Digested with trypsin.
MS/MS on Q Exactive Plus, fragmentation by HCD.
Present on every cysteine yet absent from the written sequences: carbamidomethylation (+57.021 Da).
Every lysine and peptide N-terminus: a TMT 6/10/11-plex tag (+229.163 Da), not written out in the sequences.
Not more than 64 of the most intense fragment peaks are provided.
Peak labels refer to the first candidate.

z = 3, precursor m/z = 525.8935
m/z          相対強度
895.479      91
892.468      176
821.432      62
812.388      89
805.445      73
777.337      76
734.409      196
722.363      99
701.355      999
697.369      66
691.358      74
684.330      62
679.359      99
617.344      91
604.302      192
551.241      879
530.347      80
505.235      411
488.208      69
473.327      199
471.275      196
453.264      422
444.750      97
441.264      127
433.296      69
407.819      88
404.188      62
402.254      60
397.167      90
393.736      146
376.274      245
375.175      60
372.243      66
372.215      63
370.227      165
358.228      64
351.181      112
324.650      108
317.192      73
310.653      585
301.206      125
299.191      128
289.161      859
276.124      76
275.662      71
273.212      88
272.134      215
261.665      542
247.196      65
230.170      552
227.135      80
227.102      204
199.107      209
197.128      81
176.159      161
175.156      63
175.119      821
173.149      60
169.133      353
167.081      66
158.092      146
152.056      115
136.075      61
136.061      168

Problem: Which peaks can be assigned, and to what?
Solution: y1-NH3 at 158.09; internal PV-CO at 169.13; y1 at 175.12; internal PV at 197.13; internal PE-CO at 199.11; internal PE at 227.10; tag ion at 230.17; y2-NH3 at 272.13; y2 at 289.16; y6++ at 351.18; b2-H3PO4 at 370.23; b1 at 397.17; y3 at 404.19; y4-NH3 at 488.21; y4 at 505.24; b3-H3PO4 at 551.24; y5 at 604.30; y6-NH3 at 684.33; y6 at 701.36; b5-H3PO4 at 777.34; y7-H2O at 812.39

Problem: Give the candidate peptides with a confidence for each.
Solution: S[Phospho]AT[Phospho]PEPVTDNR, confident